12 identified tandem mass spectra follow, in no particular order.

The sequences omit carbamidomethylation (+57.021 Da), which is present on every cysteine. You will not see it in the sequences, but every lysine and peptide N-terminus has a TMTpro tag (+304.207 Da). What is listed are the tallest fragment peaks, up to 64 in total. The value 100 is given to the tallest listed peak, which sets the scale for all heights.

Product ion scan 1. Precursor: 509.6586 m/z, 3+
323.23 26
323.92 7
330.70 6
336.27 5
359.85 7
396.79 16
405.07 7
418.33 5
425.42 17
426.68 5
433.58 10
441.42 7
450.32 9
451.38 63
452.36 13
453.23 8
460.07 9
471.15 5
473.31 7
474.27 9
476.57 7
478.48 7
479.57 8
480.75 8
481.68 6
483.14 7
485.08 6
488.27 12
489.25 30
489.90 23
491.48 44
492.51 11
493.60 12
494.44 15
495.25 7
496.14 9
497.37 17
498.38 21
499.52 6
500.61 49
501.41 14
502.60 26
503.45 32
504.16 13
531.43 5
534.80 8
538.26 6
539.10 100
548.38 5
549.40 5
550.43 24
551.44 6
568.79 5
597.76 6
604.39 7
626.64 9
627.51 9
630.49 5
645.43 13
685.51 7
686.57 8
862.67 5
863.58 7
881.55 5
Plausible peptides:
  ILNFGQVK (probable)
Elemental formula: C59[13C]14H121N13[15N]4O17
Theoretical neutral mass: 1525.9477 Da
Mass error: +4.1 ppm
Protein's organism: Homo sapiens
Annotation: 396.79 -> b4^2+, 418.33 -> b1, 425.42 -> b5^2+, 451.38 -> y1, 452.36 -> y1 M+1, 489.25 -> b6^2+, 503.45 -> a2, 531.43 -> b2, 539.10 -> b7^2+, 550.43 -> y2, 551.44 -> y2 M+1, 645.43 -> b3

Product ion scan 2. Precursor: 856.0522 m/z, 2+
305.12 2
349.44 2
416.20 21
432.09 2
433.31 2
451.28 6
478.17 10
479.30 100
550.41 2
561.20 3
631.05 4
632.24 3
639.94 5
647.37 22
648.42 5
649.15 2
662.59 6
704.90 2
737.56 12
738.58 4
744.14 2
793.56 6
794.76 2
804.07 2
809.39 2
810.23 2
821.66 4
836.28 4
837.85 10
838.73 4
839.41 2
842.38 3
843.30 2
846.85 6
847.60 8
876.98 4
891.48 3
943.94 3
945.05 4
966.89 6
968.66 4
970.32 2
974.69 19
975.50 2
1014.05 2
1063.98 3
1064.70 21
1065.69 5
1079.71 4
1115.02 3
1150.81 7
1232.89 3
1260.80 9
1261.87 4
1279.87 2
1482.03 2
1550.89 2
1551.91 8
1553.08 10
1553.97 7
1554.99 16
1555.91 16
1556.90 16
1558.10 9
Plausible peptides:
  QQAKPVK (secure)
Elemental formula: C59[13C]21H138N14[15N]6O19
Theoretical neutral mass: 1710.0974 Da
Mass error: -4.4 ppm
Protein's organism: Homo sapiens
Annotation: 451.28 -> y1, 550.41 -> y2, 561.20 -> b2, 639.94 -> y6^2+, 647.37 -> y3, 648.42 -> y3 M+1, 1064.70 -> b4, 1065.69 -> b4 M+1, 1079.71 -> y4, 1150.81 -> y5, 1232.89 -> a6, 1260.80 -> b6

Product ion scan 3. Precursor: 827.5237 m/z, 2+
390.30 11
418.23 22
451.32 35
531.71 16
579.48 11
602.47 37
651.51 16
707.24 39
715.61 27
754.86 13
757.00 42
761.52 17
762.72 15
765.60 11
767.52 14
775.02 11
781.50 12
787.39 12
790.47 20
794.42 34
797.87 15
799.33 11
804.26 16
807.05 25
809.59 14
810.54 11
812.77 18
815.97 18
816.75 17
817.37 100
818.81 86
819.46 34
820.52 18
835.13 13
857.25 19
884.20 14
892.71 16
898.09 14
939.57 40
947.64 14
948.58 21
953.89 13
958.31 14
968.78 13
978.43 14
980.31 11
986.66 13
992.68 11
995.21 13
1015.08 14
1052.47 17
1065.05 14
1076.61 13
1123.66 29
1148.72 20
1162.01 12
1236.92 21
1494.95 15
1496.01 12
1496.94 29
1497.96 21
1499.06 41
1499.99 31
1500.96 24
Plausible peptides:
  ILAINSSSLK (secure)
Elemental formula: C62[13C]14H134N14[15N]4O21
Theoretical neutral mass: 1653.0322 Da
Mass error: +0.4 ppm
Protein's organism: Homo sapiens
Annotation: 390.30 -> a1, 418.23 -> b1, 451.32 -> y1, 602.47 -> b3, 651.51 -> y3, 715.61 -> b4, 818.81 -> p-18^2+, 819.46 -> p-17^2+, 939.57 -> y6, 986.66 -> b7-17, 1123.66 -> y8, 1236.92 -> y9

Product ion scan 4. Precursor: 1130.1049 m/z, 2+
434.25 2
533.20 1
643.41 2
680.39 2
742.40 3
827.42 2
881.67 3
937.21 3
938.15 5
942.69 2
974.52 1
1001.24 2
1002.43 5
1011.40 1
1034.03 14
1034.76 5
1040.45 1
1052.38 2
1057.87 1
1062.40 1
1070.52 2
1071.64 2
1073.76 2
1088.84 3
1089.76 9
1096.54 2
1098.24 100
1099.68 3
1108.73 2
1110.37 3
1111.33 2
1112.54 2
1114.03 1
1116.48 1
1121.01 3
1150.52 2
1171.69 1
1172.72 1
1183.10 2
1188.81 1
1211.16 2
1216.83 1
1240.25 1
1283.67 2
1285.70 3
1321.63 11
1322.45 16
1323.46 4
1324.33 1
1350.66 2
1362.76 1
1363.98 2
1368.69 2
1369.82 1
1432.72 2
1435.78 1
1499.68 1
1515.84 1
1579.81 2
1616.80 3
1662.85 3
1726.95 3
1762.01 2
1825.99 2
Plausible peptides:
  EVFFM[Oxidation]NTQSIVQLVQR (probable)
Elemental formula: C95[13C]7H164N24[15N]2O29S
Theoretical neutral mass: 2258.2054 Da
Mass error: -4.5 ppm
Protein's organism: Homo sapiens
Annotation: 434.25 -> b1, 643.41 -> y5, 680.39 -> b3, 742.40 -> y6, 1121.01 -> p-18^2+, 1285.70 -> y11, 1432.72 -> y12, 1579.81 -> y13, 1616.80 -> b11, 1825.99 -> y15

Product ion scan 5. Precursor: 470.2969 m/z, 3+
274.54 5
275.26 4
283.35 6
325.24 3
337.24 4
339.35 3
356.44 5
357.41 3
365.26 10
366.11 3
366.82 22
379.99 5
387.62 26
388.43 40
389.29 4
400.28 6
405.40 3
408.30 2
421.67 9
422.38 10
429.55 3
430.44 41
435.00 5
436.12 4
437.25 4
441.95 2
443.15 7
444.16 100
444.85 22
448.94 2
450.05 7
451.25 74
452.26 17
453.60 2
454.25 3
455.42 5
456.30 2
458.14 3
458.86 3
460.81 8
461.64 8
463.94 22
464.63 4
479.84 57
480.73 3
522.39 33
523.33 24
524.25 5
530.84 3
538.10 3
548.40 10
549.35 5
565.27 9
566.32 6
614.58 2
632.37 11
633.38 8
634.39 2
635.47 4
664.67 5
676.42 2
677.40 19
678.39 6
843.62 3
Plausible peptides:
  AFPGPLAK (secure)
Elemental formula: C55[13C]14H111N11[15N]4O15
Theoretical neutral mass: 1407.8735 Da
Mass error: -3.3 ppm
Protein's organism: Homo sapiens
Annotation: 366.82 -> y4^2+, 387.62 -> b5^2+, 444.16 -> y6^2+ or b6^2+, 451.25 -> y1, 452.26 -> y1 M+1, 479.84 -> b7^2+, 522.39 -> y2, 635.47 -> y3, 677.40 -> b4, 678.39 -> b4 M+1

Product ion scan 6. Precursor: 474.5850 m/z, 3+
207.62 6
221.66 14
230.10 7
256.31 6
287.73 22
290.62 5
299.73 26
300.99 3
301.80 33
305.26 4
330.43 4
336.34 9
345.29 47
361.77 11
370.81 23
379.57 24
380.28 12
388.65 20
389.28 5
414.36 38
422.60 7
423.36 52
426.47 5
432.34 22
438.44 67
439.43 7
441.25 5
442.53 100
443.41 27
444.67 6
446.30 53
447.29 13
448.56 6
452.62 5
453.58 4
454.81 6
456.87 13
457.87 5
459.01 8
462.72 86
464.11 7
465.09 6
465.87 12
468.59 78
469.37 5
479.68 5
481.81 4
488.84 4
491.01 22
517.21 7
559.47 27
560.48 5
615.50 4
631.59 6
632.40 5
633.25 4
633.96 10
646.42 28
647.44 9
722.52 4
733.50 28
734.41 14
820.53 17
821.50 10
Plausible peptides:
  HCSSSIGTIR (secure)
Elemental formula: C52[13C]7H101N17[15N]2O19S
Theoretical neutral mass: 1420.7417 Da
Mass error: -6.0 ppm
Protein's organism: Homo sapiens
Annotation: 221.66 -> b1^2+, 301.80 -> b2^2+, 345.29 -> b3^2+, 389.28 -> y3, 414.36 -> a1, 423.36 -> b5-18^2+, 432.34 -> b5^2+, 446.30 -> y4, 447.29 -> y4 M+1, 468.59 -> p-18^3+, 488.84 -> b6^2+, 491.01 -> y9^2+, 559.47 -> y5, 560.48 -> y5 M+1, 646.42 -> y6, 647.44 -> y6 M+1, 733.50 -> y7, 734.41 -> y7 M+1, 820.53 -> y8, 821.50 -> y8 M+1

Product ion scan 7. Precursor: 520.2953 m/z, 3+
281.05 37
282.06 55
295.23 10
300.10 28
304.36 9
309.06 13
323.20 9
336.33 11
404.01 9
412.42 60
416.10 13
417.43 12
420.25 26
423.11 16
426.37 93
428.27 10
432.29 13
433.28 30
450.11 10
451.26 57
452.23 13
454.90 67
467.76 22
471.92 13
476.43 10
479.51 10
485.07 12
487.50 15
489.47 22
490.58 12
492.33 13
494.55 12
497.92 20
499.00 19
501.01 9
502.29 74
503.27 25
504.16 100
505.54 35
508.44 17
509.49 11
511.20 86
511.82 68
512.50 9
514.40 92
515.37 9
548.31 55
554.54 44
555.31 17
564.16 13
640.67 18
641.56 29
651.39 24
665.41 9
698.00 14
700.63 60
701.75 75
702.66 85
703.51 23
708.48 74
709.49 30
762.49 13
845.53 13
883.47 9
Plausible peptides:
  QSPPHGEAK (probable)
Elemental formula: C56[13C]14H113N15[15N]4O20
Theoretical neutral mass: 1557.8760 Da
Mass error: -7.7 ppm
Protein's organism: Homo sapiens
Annotation: 426.37 -> b5^2+, 433.28 -> b1, 451.26 -> y1, 452.23 -> y1 M+1, 454.90 -> b6^2+, 471.92 -> y6^2+, 492.33 -> a2, 514.40 -> p-18^3+, 651.39 -> y3, 708.48 -> y4, 709.49 -> y4 M+1, 845.53 -> y5

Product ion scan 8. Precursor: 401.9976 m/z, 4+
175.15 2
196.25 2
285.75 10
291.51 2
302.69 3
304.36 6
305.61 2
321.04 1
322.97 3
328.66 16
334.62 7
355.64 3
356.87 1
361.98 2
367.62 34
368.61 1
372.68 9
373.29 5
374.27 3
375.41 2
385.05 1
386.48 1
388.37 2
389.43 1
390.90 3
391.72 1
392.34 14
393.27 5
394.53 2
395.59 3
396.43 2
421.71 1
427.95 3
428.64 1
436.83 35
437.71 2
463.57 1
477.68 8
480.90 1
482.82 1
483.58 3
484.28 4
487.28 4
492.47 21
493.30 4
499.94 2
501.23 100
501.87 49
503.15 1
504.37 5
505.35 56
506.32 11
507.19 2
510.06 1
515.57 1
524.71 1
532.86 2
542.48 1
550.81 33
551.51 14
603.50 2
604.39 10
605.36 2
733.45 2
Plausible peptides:
  SLVEQHKR (secure)
Elemental formula: C58[13C]14H123N17[15N]4O19
Theoretical neutral mass: 1603.9655 Da
Mass error: -2.6 ppm
Protein's organism: Homo sapiens
Annotation: 175.15 -> y1, 328.66 -> y5-18^3+, 367.62 -> b4^2+ or y6^3+, 372.68 -> y3^2+, 392.34 -> b1, 393.27 -> b1 M+1, 436.83 -> y4^2+, 487.28 -> b2-18, 492.47 -> y5-18^2+, 499.94 -> b6^2+, 501.23 -> y5^2+, 505.35 -> b2, 506.32 -> b2 M+1, 550.81 -> y6^2+, 604.39 -> b3, 605.36 -> b3 M+1, 733.45 -> b4

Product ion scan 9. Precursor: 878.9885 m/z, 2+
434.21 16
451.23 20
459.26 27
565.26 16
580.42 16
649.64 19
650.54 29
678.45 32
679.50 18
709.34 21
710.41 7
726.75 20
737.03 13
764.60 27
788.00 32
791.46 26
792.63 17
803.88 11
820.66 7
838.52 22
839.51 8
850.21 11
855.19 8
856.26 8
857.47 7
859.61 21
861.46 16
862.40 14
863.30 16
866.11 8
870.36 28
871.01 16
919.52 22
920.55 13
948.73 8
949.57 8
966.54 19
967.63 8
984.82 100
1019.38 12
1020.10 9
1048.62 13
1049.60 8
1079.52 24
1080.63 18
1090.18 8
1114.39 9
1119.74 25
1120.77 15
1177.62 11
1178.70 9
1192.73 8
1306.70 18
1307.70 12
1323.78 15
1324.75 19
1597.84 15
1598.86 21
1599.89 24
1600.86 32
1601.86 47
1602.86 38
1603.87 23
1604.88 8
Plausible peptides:
  EMLLQEEEK (secure)
Elemental formula: C64[13C]14H131N13[15N]4O25S
Theoretical neutral mass: 1755.9574 Da
Mass error: +2.9 ppm
Protein's organism: Homo sapiens
Annotation: 434.21 -> b1, 451.23 -> y1, 565.26 -> b2, 580.42 -> y2, 650.54 -> a3, 678.45 -> b3, 679.50 -> b3 M+1, 709.34 -> y3, 710.41 -> y3 M+1, 791.46 -> b4, 792.63 -> b4 M+1, 820.66 -> y4-18, 838.52 -> y4, 839.51 -> y4 M+1, 919.52 -> b5, 920.55 -> b5 M+1, 966.54 -> y5, 967.63 -> y5 M+1, 1048.62 -> b6, 1049.60 -> b6 M+1, 1079.52 -> y6, 1080.63 -> y6 M+1, 1177.62 -> b7, 1178.70 -> b7 M+1, 1192.73 -> y7, 1306.70 -> b8, 1307.70 -> b8 M+1, 1323.78 -> y8

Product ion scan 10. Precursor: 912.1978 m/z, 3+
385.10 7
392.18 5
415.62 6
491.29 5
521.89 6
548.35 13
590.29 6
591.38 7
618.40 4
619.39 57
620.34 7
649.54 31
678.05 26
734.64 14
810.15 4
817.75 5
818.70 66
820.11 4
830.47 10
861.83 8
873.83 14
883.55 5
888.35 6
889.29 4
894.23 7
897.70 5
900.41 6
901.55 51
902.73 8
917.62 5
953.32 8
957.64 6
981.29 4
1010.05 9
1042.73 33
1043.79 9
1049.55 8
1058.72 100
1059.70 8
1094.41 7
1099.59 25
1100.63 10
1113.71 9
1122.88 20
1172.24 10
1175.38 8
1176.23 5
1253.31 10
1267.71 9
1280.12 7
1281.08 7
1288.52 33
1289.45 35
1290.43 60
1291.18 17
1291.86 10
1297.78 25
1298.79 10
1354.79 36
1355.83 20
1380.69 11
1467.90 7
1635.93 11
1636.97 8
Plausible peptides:
  SVGAPGGAPTPALGPSAPQKPLR (secure)
Elemental formula: C110[13C]14H206N30[15N]4O34
Theoretical neutral mass: 2733.5787 Da
Mass error: -2.6 ppm
Protein's organism: Homo sapiens
Annotation: 385.10 -> y3, 392.18 -> b1, 491.29 -> b2, 521.89 -> y6^2+, 548.35 -> b3, 591.38 -> a4, 619.39 -> b4, 620.34 -> b4 M+1, 649.54 -> y9^2+, 678.05 -> y10^2+, 734.64 -> y11^2+, 818.70 -> y13^2+, 830.47 -> b7, 883.55 -> b8-18, 901.55 -> b8, 902.73 -> b8 M+1, 917.62 -> y15^2+, 953.32 -> y16^2+, 1010.05 -> y18^2+, 1042.73 -> y6, 1043.79 -> y6 M+1, 1049.55 -> y19-18^2+, 1058.72 -> y19^2+, 1094.41 -> y20^2+, 1099.59 -> b10, 1100.63 -> b10 M+1, 1113.71 -> y7, 1122.88 -> y21^2+, 1172.24 -> y22^2+, 1267.71 -> b12, 1297.78 -> y9, 1298.79 -> y9 M+1, 1354.79 -> y10, 1355.83 -> y10 M+1, 1380.69 -> b13, 1467.90 -> y11, 1635.93 -> y13, 1636.97 -> y13 M+1

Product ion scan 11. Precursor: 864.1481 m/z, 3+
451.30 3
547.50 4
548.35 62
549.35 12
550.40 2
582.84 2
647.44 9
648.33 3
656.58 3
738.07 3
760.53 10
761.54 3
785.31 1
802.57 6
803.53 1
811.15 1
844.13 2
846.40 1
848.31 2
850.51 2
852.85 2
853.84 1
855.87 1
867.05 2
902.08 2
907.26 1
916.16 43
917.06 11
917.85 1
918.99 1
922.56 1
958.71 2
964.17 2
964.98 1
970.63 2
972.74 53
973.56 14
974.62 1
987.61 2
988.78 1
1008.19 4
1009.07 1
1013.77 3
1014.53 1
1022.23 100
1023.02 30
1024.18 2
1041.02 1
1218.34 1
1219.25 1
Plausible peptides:
  FYVAHNQFYEQVLVPK (secure)
Elemental formula: C112[13C]14H186N24[15N]4O30
Theoretical neutral mass: 2589.4241 Da
Mass error: -0.6 ppm
Protein's organism: Homo sapiens
Annotation: 451.30 -> y1, 548.35 -> y2, 549.35 -> y2 M+1, 582.84 -> b7^2+, 647.44 -> y3, 648.33 -> y3 M+1, 656.58 -> b8^2+, 738.07 -> b9^2+, 760.53 -> y4, 761.54 -> y4 M+1, 802.57 -> b10^2+, 916.16 -> b12^2+, 972.74 -> b13^2+, 1022.23 -> b14^2+

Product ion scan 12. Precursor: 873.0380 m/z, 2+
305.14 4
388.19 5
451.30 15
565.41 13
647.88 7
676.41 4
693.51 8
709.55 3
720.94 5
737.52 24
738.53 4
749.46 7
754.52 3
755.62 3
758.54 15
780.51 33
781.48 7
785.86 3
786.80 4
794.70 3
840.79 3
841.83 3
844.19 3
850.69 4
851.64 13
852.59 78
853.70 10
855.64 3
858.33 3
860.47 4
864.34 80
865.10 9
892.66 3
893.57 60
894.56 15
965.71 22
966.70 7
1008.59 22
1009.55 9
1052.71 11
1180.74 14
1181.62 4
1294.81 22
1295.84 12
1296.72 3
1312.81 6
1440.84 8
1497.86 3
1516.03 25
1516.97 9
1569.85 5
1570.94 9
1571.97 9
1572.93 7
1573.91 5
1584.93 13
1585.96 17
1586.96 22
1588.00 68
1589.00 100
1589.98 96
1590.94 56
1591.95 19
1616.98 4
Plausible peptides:
  KDISQNK (secure)
Elemental formula: C58[13C]21H136N14[15N]6O22
Theoretical neutral mass: 1744.0665 Da
Mass error: -2.9 ppm
Annotation: 451.30 -> y1, 565.41 -> y2, 647.88 -> b6^2+, 676.41 -> y3-17, 693.51 -> y3, 709.55 -> a1, 737.52 -> b1, 738.53 -> b1 M+1, 780.51 -> y4, 781.48 -> y4 M+1, 852.59 -> b2, 853.70 -> b2 M+1, 864.34 -> p-18^2+, 893.57 -> y5, 894.56 -> y5 M+1, 965.71 -> b3, 966.70 -> b3 M+1, 1008.59 -> y6, 1009.55 -> y6 M+1, 1052.71 -> b4, 1180.74 -> b5, 1181.62 -> b5 M+1, 1294.81 -> b6, 1295.84 -> b6 M+1

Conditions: Derived from Homo sapiens. Sample conditions: strain: HEK293A; material: cells; extract: streptavidin pulldown of biotinylated proteins; multiplexed conditions: Galphaq(Q209L)-TurboID, Galphaq(wild type)-TurboID, TurboID-CaaX control. Protein cleavage by trypsin. Instrument and fragmentation method: Orbitrap Fusion, CID. The fragment scans are low resolution (about ±0.5 m/z).